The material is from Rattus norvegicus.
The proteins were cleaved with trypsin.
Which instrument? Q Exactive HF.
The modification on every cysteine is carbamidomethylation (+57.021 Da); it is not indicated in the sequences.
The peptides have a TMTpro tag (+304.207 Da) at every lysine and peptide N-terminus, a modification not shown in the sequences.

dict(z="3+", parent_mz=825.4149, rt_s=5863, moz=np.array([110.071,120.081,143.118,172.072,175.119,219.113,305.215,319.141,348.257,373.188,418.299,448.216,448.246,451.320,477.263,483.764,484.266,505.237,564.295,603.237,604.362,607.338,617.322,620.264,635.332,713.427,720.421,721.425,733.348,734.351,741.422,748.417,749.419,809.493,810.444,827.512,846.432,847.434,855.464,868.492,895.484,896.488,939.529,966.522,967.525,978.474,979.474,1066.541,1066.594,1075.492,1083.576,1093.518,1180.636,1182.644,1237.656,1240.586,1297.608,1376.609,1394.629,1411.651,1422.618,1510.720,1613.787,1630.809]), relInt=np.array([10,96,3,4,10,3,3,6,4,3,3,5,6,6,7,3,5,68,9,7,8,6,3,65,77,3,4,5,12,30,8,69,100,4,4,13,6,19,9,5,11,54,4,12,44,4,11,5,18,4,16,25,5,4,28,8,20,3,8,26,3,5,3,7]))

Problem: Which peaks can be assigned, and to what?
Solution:
y1 175.119
y4 448.216
y5 505.237
y6 620.264
y7 733.348
y8 846.432
b2 477.263
b3 564.295
b4 635.332
b5 748.417
b6 895.484
b7 966.522
y6-NH3 603.237
b4-H2O 617.322
a4 607.338
a5 720.421
int. NG 172.072
int. FA 219.113
int. NGF 319.141
F immonium 120.081
tag ion 305.215

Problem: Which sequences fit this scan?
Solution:
1) GDSALFAVNGFNMLIN(deam)GGSER, 99%

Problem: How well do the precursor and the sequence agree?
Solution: Using the theoretical m/z of 825.4150, one obtains an error of -0.1 ppm.

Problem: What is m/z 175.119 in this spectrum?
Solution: The identity of the m/z 175.119 peak is y1: the last residue (R), charge 1+.

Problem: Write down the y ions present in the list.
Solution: y1, y4, y5, y6, y7 and y8.